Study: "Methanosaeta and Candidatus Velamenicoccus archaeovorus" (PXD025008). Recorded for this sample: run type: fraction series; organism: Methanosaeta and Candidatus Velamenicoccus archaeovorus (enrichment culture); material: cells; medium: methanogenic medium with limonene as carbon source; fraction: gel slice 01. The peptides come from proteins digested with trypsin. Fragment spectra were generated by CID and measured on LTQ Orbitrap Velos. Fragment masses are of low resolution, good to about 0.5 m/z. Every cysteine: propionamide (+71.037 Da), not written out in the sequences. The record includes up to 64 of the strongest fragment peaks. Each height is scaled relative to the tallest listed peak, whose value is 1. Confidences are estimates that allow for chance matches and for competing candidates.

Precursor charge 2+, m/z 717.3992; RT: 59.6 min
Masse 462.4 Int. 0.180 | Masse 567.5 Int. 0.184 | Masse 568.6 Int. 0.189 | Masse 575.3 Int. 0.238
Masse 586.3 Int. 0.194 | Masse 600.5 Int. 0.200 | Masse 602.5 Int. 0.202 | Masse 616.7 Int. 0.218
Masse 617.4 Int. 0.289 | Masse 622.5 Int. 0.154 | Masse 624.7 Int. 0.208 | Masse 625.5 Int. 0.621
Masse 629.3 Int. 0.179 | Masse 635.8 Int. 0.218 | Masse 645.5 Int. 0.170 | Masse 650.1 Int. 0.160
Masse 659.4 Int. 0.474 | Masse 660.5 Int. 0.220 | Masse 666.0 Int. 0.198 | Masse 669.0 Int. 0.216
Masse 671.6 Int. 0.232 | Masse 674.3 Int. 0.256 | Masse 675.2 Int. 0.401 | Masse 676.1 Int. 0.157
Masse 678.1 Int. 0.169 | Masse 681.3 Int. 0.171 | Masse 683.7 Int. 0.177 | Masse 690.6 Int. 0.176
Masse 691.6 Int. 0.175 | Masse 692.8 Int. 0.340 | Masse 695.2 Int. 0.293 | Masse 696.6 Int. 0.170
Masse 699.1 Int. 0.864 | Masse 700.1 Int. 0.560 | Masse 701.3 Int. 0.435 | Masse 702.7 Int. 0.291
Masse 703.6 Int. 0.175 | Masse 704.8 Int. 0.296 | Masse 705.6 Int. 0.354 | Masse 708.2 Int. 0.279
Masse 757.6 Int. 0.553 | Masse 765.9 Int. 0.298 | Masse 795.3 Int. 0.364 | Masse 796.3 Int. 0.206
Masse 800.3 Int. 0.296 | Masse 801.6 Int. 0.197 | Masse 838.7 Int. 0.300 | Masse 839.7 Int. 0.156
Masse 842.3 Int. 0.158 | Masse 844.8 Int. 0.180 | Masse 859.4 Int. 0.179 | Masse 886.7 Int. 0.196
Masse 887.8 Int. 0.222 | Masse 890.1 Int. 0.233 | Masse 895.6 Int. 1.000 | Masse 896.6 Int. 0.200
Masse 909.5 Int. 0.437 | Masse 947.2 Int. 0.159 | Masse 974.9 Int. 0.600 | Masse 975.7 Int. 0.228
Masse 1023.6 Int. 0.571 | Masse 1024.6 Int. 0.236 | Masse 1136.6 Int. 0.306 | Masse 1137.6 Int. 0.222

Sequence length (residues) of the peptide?
It has 13 residues.

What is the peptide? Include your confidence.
{"IAILNNGYLGMVR": "secure, 99%"}

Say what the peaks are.
462.4 [y4] | 575.3 [y5] | 795.3 [y7] | 909.5 [y8] | 1023.6 [y9] | 1136.6 [y10] | 625.5 [y11++] | 859.4 [b8] | 622.5 [b6-NH3] | 796.3 [y7 isotope] | 1024.6 [y9 isotope] | 1137.6 [y10 isotope]

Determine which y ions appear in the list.
y4, y5, y7, y8, y9, y10 and y11.

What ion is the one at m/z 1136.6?
It is y10 at m/z 1136.6: the last 10 residues (LNNGYLGMVR), charge 1+.

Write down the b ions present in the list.
b8.

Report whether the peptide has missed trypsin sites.
No.